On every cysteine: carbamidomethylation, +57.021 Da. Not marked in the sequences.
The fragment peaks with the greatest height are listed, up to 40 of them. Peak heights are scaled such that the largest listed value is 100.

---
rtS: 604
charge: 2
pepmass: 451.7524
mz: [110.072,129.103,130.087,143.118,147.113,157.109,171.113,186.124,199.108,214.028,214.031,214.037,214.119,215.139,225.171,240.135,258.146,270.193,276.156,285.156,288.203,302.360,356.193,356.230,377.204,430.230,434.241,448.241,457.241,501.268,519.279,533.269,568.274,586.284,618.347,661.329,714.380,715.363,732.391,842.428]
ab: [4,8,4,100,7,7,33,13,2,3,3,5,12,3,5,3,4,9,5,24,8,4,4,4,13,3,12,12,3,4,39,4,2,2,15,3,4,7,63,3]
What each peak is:
y(1) +K: 147.113
y(2) +E: 276.156
y(3) +T: 377.204
y(4) +A: 448.241
y(5) +A: 519.279
y(6) +V: 618.347
y(7) +N: 732.391
b(2) +AV: 171.113
b(3) +N: 285.156
y(1)-H2O: 129.103
y(1)-NH3: 130.087
y(2)-H2O: 258.146
y(4)-H2O: 430.230
y(5)-H2O: 501.268
y(7)-H2O: 714.380
y(7)-NH3: 715.363
a(2): 143.118
int(VN-CO): 186.124
int(VN): 214.119
int(NVAA): 356.193
Call: AVNVAATEK
ID confidence: 99%
Competing matches: nothing close
Modified residues: none; Formula: C38H67N11O14; Bonds covered: 7 of 8; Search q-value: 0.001; Organism: Legionella pneumophila; Stretches of unproven order: A1-V2

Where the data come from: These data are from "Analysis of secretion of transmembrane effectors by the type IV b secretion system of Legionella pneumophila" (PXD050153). The analysed material came from Legionella pneumophila. Protease for the digest: trypsin. Acquisition: HCD on Q Exactive.